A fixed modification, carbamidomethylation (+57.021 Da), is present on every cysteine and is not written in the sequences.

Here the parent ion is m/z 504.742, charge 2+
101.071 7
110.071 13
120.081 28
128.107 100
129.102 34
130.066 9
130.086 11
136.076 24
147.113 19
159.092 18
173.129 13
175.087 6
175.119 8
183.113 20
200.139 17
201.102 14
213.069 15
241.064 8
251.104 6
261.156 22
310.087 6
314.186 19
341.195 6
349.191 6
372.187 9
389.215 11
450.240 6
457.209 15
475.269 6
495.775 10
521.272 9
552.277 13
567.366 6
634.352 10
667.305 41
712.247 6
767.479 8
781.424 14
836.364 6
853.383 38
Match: (+42.01)-IWDYQNK
Certainty: firm
Other contenders: none
Modified residues: acetylation on the N-terminus; Bonds covered: 6 of 6; Order not shown by the fragments: none
Labelled peaks: 101.071 imm(Q), 128.107 a1+, 129.102 y1-H2O+, 130.086 y1-NH3+, 136.076 imm(Y), 147.113 y1+, 159.092 imm(W), 261.156 y2+, 314.186 a2+, 372.187 y3-NH3+, 389.215 y3+, 457.209 b3+, 552.277 y4+, 667.305 y5+, 836.364 y6-NH3+, 853.383 y6+

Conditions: The sample analysed here came from Homo sapiens. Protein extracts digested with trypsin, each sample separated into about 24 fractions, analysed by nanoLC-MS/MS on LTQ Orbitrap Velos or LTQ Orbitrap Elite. For digestion, trypsin was used. Precursors were fragmented using HCD.